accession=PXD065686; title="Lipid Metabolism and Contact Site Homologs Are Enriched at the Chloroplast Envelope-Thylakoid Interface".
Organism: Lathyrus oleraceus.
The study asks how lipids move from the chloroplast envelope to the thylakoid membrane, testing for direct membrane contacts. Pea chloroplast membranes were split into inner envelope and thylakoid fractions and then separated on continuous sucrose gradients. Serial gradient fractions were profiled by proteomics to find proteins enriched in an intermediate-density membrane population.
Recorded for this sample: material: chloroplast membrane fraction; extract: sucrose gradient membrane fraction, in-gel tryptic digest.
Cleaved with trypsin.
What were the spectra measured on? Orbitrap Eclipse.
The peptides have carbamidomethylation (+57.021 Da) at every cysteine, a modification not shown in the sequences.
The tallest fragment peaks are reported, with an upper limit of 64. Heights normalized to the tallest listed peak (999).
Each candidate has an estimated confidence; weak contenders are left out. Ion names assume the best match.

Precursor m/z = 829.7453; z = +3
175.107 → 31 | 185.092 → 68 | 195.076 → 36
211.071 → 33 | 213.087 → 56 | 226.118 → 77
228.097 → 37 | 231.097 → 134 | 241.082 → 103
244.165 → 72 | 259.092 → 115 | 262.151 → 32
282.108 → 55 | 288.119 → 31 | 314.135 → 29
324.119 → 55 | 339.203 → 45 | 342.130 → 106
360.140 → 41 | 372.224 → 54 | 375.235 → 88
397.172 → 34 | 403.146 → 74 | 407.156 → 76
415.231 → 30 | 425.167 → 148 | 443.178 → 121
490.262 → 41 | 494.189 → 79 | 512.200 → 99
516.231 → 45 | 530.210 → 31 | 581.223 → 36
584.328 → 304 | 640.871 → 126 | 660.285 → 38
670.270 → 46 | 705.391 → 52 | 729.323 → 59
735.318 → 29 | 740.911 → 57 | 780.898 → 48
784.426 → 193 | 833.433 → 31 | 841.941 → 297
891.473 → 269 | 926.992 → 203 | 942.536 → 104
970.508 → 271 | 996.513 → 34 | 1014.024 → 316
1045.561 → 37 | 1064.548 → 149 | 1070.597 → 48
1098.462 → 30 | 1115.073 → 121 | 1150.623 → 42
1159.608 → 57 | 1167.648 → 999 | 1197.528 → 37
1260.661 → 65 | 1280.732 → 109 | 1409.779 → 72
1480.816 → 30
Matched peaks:
* 262.151 = y2
* 375.235 = y3
* 490.262 = y4
* 415.231 = y7²⁺
* 942.536 = y8
* 1070.597 = y9
* 1167.648 = y10
* 584.328 = y10²⁺
* 1280.732 = y11
* 640.871 = y11²⁺
* 1409.779 = y12
* 705.391 = y12²⁺
* 1480.816 = y13
* 740.911 = y13²⁺
* 784.426 = y14²⁺
* 841.941 = y15²⁺
* 891.473 = y16²⁺
* 926.992 = y17²⁺
* 970.508 = y18²⁺
* 1014.024 = y19²⁺
* 1064.548 = y20²⁺
* 1115.073 = y21²⁺
* 259.092 = b2
* 360.140 = b3
* 1150.623 = y10-NH3
* 833.433 = y15-NH3²⁺
* 241.082 = b2-H2O
* 342.130 = b3-H2O
* 443.178 = b4-H2O
* 530.210 = b5-H2O
* 231.097 = a2
* 226.118 = internal PQ
* 288.119 = internal SAE
* 339.203 = internal LPQ
* 403.146 = internal DSAE
Ranked matches: {"EETTSSAVDSAELPQLPNKDISR": "99%"}
Elemental formula: C103H171N29O42
Theoretical neutral mass: 2486.2136 Da
Intensity explained: 76%
From protein: Thioredoxin-like protein HCF164, chloroplastic (KIW84_024809, A0A9D4YHQ4)
Measured neutral mass: 2486.214 Da
Residues the ladder does not order: P17-K19, S22-R23